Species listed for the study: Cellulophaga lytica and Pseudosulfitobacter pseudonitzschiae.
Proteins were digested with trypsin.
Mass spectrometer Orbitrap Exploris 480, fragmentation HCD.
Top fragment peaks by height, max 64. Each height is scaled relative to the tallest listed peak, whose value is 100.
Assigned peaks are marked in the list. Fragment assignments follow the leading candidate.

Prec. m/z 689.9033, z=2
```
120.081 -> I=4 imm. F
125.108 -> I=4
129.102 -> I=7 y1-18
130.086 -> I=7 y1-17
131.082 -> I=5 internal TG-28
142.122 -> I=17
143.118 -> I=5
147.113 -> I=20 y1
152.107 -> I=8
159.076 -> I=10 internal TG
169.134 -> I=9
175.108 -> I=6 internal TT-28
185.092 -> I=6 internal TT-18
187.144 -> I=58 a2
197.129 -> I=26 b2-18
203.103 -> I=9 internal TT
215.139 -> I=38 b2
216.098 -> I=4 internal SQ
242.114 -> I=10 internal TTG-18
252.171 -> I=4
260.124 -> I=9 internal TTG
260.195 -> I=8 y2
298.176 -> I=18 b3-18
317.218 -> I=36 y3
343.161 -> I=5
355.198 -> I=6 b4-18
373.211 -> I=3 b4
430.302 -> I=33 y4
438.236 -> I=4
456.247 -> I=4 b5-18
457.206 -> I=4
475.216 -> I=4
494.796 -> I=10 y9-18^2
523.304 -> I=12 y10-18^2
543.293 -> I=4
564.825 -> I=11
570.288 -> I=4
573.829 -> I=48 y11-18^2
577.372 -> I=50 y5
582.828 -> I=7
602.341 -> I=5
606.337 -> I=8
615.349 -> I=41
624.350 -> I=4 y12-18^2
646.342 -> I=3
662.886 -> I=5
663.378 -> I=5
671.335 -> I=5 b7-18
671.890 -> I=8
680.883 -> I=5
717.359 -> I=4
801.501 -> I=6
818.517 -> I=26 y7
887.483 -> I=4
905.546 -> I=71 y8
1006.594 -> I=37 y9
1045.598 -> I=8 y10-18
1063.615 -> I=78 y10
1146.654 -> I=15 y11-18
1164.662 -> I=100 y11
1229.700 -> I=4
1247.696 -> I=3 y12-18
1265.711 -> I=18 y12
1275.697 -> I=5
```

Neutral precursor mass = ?
M = (m/z − 1.00728) × 2 = 1377.792 Da.

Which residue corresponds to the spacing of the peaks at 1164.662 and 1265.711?
With a residue mass of 101.048, threonine (T) matches the gap of 101.049.

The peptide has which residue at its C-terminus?
Lysine (K)

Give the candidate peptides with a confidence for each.
LTTGTSQIFLGLK
Reliability: 99%

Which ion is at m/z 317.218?
The peak at m/z 317.218 comes from y3, that is, the last 3 residues (GLK), charge 1+.